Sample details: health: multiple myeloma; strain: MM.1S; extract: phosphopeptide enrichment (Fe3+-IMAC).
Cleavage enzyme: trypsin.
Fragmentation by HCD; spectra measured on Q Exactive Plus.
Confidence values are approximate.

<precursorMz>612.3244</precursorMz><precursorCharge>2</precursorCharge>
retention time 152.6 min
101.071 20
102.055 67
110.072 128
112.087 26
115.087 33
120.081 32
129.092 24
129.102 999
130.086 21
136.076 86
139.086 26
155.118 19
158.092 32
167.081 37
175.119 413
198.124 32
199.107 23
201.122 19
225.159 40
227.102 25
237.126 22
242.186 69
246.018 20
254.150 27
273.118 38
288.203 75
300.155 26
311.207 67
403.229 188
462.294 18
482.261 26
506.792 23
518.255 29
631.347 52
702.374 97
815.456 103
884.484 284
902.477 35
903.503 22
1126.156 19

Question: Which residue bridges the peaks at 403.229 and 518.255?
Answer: The residue matching the gap of 115.026 is aspartate (D), residue mass 115.027.

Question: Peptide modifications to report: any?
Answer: Yes, the peptide has phosphorylation on S3.

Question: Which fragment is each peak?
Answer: {"R-NH3 immonium": 112.087, "y1-NH3": 158.092, "y1": 175.119, "b2-NH3": 225.159, "b2": 242.186, "y2-NH3": 273.118, "int(ALD)": 300.155, "b3-H3PO4": 311.207, "y3": 403.229, "y9-H3PO4²⁺": 506.792, "y4": 518.255, "y5": 631.347, "y6": 702.374, "y7": 815.456, "y8-H3PO4": 884.484}

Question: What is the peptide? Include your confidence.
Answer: LKS[Phospho]LALDIDR
Chance of being right: 0.99

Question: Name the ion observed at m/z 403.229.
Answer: The identity of the m/z 403.229 peak is y3: the last 3 residues (IDR), charge 1+.

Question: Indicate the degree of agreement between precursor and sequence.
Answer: Since the calculated m/z is 612.3234, the error works out to +1.6 ppm.

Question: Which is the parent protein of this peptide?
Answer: BET1-like protein (BET1L, Q9NYM9), residues 35 to 44.

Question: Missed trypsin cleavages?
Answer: Missed cleavage count: 1; located after K2.